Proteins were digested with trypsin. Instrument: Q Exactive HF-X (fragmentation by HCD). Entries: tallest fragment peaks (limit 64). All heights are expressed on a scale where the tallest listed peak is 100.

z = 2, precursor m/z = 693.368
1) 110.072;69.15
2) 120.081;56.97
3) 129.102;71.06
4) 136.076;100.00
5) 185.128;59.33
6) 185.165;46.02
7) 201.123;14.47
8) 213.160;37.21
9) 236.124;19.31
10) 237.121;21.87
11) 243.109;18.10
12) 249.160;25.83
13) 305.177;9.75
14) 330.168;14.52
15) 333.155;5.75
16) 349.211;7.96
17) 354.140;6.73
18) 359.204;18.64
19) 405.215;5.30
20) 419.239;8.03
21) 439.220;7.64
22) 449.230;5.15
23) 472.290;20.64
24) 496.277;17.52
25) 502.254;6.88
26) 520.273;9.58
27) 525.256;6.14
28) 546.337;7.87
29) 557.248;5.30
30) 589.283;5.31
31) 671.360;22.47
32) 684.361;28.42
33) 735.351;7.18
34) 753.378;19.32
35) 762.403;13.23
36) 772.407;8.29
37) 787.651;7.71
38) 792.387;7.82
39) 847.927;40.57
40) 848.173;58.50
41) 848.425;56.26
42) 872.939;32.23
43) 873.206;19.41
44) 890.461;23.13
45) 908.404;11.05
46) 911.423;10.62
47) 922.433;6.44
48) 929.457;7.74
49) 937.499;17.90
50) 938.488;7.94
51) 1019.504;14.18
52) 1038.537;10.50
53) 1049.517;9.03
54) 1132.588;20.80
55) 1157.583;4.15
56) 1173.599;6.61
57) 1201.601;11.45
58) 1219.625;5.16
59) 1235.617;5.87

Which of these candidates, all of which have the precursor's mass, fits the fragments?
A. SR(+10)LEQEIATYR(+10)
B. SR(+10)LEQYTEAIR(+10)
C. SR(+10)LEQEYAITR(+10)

A
Ion types: b and y; matched: 11 for A, 7 for B and 8 for C.

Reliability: 99%
Identified fragments: 136.076 Y immonium; 185.128 y1; 237.121 b2-NH3; 496.277 b4; 520.273 y4; 684.361 precursor-H2O^2+; 753.378 b6; 762.403 y6; 890.461 y7; 937.499 b8; 1019.504 y8; 1038.537 b9; 1132.588 y9; 1201.601 b10